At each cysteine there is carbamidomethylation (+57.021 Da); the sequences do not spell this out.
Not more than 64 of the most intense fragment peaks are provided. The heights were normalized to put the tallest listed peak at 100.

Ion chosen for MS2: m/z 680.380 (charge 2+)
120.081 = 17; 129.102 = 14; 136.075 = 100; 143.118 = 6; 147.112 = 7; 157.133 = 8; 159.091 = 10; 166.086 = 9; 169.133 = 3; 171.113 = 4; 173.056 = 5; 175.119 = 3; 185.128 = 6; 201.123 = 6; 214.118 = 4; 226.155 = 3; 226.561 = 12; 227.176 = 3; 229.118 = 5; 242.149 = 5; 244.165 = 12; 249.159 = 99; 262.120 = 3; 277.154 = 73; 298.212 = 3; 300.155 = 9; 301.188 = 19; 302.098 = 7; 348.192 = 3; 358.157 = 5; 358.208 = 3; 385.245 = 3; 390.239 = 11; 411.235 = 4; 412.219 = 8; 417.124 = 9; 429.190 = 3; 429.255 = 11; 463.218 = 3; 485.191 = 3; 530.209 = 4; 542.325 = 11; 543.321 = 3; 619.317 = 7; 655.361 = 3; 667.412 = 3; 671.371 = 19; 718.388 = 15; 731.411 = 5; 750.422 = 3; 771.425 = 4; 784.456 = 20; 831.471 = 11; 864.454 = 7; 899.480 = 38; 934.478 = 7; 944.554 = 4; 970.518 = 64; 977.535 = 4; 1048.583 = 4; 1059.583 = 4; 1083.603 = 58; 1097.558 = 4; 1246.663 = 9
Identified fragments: 147.11 [y1], 244.17 [y2], 301.19 [y3], 542.33 [y5], 671.37 [y6], 784.46 [y7], 899.48 [y8], 970.52 [y9], 1083.60 [y10], 1246.66 [y11], 277.15 [b2], 390.24 [b3], 129.10 [y1-H2O], 226.16 [y2-H2O], 411.24 [y4-H2O], 412.22 [y4-NH3], 249.16 [a2], 157.13 [int. LA-CO], 185.13 [int. LA], 201.12 [int. DI-CO], 229.12 [int. DI], 242.15 [int. IQ], 300.16 [int. LAD], 348.19 [int. YLA], 463.22 [int. YLAD], 136.08 [Imm-Y]
Possible peptides: {"IYLADIEIQGPK": "very high, 99%"}
Theoretical neutral mass: 1358.7446 Da; Bond coverage: 10 of 11; From protein: ABC-type maltose transport systems, permease component (Ferpe_0982, H9UC49); Location: 496-507; Organism: Fervidobacterium pennivorans; Residues whose order the peaks leave open: I8-Q9
Probably mixed in: DGEDLIVNFNPK/2 at m/z 680.84, with 173.06 [b2], 302.10 [b3], 358.21 [y3], 417.12 [b4], 530.21 [b5], 619.32 [y5], 718.39 [y6], 831.47 [y7], 944.55 [y8], 1059.58 [y9]

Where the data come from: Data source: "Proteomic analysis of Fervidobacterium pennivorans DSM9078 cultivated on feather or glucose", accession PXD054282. Source species: Fervidobacterium pennivorans DSM 9078. Recorded for this sample: strain: DSM 9078; genome: CP003260. Protease used: trypsin. The instrument in this experiment was Orbitrap Exploris 480.